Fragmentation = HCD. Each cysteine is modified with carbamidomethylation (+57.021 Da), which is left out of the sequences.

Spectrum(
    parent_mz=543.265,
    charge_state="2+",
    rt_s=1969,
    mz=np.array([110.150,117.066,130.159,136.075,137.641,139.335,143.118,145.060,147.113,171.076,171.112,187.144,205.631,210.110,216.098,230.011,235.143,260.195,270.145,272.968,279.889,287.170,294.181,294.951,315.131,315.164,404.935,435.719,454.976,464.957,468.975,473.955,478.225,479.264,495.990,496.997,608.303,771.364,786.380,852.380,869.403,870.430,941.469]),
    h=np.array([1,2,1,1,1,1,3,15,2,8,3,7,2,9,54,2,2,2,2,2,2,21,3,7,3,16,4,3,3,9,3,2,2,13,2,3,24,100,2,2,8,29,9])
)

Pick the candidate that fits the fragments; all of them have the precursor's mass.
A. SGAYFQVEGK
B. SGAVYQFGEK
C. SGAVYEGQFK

Pick C, SGAVYEGQFK. In terms of matched b and y ions, the counts are 6 for A, 10 for B and 12 for C.

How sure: firm, 99%
Fragment annotation: [(147.113, "y1"), (294.181, "y2"), (479.264, "y4"), (608.303, "y5"), (771.364, "y6"), (870.430, "y7"), (435.719, "y7^2+"), (941.469, "y8"), (145.060, "b2"), (216.098, "b3"), (315.164, "b4"), (478.225, "b5"), (117.066, "a2"), (287.170, "a4"), (143.118, "int(AV-28)"), (171.112, "int(AV)"), (315.131, "int(EGQ)"), (136.075, "immonium Y")]